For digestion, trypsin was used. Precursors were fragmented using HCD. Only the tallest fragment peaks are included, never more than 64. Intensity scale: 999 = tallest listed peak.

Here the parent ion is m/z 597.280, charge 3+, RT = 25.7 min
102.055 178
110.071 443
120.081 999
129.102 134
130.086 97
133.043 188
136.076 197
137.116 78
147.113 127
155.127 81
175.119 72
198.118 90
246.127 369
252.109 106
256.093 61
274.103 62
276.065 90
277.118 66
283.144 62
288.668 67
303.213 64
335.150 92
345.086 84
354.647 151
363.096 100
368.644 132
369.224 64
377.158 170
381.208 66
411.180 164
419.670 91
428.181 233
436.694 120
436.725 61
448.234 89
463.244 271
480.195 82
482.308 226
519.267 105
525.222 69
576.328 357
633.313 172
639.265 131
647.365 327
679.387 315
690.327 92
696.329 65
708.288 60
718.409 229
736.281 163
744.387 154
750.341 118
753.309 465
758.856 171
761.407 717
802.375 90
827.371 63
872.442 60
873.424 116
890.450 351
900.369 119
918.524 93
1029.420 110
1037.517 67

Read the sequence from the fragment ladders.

Precursor neutral mass is 1788.818 Da (m/z 597.280, charge state 3+).

y series, read from the C-terminus, beginning at water plus a proton (19.018):
y1 147.113: +128.095 = K
y2 303.213: +156.100 = R
y3 463.244: +160.031 = C(+57.02)
y4 576.328: +113.084 = L/I
y5 647.365: +71.037 = A
y6 761.407: +114.042 = N
y7 890.450: +129.043 = E
y8 1037.517: +147.067 = F
MH+ - last y ion: 752.31 = an open gap

b series (read from the N-terminus; start 1.007, a proton):
b? 411.180: +410.173 = an open gap
b? 525.222: +114.042 = N
b? 639.265: +114.043 = N
b? 753.309: +114.044 = N
b? 900.369: +147.060 = F
b? 1029.420: +129.051 = E

Result: {410.173}NNNFENALC[+57.0215]RK, incomplete where a mass is shown. Any L could be I.

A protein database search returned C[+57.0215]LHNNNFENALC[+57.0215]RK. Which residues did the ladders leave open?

Gap 410.173 -> C[+57.0215]LH (410.174)
The whole peptide comes to 1788.815 Da, against 1788.818 measured.

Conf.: high, 99%
Ions assigned: 147.113 is y1 +K, 303.213 is y2 +R, 463.244 is y3 +C[+57.0215], 576.328 is y4 +L, 288.668 is y4^2, 647.365 is y5 +A, 761.407 is y6 +N, 381.208 is y6^2, 890.450 is y7 +E, 1037.517 is y8 +F, 519.267 is y8^2, 690.327 is y11^2 +NNN, 758.856 is y12^2 +H, 411.180 is b3 +C[+57.0215]LH, 525.222 is b4 +N, 639.265 is b5 +N, 753.309 is b6 +N, 377.158 is b6^2, 900.369 is b7 +F, 1029.420 is b8 +E, 129.102 is y1-H2O, 130.086 is y1-NH3, 744.387 is y6-NH3, 872.442 is y7-H2O, 873.424 is y7-NH3, 436.725 is y7-H2O^2, 750.341 is y12-NH3^2, 736.281 is b6-NH3, 368.644 is b6-NH3^2, 133.043 is a1, 246.127 is a2, 252.109 is int(HN), 277.118 is int(FE), 480.195 is int(HNNN), 102.055 is immonium E, 110.071 is immonium H, 120.081 is immonium F